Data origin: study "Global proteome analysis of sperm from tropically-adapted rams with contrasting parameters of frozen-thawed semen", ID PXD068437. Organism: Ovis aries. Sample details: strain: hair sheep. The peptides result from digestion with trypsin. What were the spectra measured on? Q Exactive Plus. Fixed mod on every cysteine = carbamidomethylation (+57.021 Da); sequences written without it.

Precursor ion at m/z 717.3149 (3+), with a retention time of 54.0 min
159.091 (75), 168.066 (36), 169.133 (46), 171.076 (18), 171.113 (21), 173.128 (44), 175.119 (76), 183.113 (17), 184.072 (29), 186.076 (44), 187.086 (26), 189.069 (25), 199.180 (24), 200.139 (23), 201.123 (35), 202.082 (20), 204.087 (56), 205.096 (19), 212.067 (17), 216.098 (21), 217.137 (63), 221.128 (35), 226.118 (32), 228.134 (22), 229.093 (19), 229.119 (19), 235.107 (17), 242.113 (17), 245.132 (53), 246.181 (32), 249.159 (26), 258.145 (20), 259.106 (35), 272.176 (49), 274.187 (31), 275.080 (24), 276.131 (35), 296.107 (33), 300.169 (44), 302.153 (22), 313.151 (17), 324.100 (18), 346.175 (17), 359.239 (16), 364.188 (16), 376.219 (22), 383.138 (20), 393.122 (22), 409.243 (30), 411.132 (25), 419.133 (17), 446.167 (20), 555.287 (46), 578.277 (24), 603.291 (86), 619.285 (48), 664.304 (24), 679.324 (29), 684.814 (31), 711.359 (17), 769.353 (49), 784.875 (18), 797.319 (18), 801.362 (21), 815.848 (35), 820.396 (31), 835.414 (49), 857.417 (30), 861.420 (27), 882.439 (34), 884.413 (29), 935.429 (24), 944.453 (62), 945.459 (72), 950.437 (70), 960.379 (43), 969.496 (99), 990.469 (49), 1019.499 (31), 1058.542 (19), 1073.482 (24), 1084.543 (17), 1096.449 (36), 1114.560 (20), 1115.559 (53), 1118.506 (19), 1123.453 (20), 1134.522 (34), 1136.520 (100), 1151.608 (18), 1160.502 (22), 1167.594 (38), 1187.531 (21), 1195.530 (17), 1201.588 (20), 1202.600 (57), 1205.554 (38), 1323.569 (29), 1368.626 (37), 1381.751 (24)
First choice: SGNCYSIYADHLNMDYVK 99%
PTMs: only the fixed ones; Molecular formula: C93H136N24O31S2; Monoisotopic mass: 2148.9245 Da; Cleavages seen: 11 of 17; From protein: Uncharacterized protein (JEQ12_019975, A0A6P3TAY9); Position in protein: 155-172; Taxon: Ovis aries; Precursor neutral mass: 2148.923 Da; Order not shown by the fragments: S1-N3, S6-I7, N13-D15, V17-K18
Labelled peaks: 246.18 y(2)+ | 259.11 b(3)+ | 409.24 y(3)+ | 419.13 b(4)+ | 603.29 y(10)++ | 684.81 y(11)++ | 769.35 y(6)+ | 784.88 y(13)++ | 882.44 y(7)+ | 1019.50 y(8)+ | 1134.52 y(9)+ | 1205.55 y(10)+ | 1368.63 y(11)+